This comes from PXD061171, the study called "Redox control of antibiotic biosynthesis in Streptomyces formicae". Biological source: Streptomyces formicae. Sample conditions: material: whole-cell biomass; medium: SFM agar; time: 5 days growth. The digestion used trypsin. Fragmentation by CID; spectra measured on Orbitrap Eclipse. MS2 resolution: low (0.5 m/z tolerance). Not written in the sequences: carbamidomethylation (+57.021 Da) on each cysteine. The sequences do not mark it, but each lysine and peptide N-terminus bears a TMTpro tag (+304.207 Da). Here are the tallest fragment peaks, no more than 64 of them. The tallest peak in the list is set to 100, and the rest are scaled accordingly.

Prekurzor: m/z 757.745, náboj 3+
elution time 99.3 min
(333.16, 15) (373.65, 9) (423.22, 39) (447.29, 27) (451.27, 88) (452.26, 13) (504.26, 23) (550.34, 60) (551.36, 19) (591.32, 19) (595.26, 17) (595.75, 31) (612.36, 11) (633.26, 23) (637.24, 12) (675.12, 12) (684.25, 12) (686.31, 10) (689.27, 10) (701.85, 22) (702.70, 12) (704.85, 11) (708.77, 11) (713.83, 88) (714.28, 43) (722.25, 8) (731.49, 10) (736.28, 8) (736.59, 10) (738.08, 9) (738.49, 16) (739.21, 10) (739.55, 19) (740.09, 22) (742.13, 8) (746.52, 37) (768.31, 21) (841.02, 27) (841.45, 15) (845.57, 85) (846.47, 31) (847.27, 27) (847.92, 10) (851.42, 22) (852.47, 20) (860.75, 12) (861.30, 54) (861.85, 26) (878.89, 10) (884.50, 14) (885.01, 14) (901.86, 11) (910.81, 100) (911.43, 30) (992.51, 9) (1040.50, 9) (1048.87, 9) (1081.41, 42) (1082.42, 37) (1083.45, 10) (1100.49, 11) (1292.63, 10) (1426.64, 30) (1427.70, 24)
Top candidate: SAIGLVPEDSFLFSDTIR 0.90
Modified residues: only the fixed ones | Elemental formula: C97[13C]7H164N22[15N]2O32 | Matched intensity: 35% | Bonds covered: 9 of 17 | Source protein: Transport ATP-binding protein CydD (KY5_2905c, A0A291Q8X1)
Identified fragments:
(333.16, 15) [?] (373.65, 9) [?] (423.22, 39) [b6++] (447.29, 27) [?] (451.27, 88) [?] (452.26, 13) [?] (504.26, 23) [y4] (550.34, 60) [?] (551.36, 19) [?] (591.32, 19) [y5] (595.26, 17) [?] (595.75, 31) [?] (612.36, 11) [?] (633.26, 23) [b4] (637.24, 12) [b10++] (675.12, 12) [?] (684.25, 12) [?] (686.31, 10) [?] (689.27, 10) [?] (701.85, 22) [b11-H2O++] (702.70, 12) [?] (704.85, 11) [y12-H2O++] (708.77, 11) [?] (713.83, 88) [y12++] (714.28, 43) [?] (722.25, 8) [?] (731.49, 10) [?] (736.28, 8) [?] (736.59, 10) [?] (738.08, 9) [?] (738.49, 16) [y6] (739.21, 10) [?] (739.55, 19) [?] (740.09, 22) [?] (742.13, 8) [?] (746.52, 37) [b5] (768.31, 21) [?] (841.02, 27) [b13++] (841.45, 15) [?] (845.57, 85) [b6] (846.47, 31) [b6 M+1] (847.27, 27) [?] (847.92, 10) [?] (851.42, 22) [y7] (852.47, 20) [?] (860.75, 12) [?] (861.30, 54) [?] (861.85, 26) [?] (878.89, 10) [?] (884.50, 14) [b14++] (885.01, 14) [?] (901.86, 11) [?] (910.81, 100) [?] (911.43, 30) [?] (992.51, 9) [b16++] (1040.50, 9) [?] (1048.87, 9) [?] (1081.41, 42) [?] (1082.42, 37) [?] (1083.45, 10) [?] (1100.49, 11) [?] (1292.63, 10) [?] (1426.64, 30) [y12] (1427.70, 24) [y12 M+1]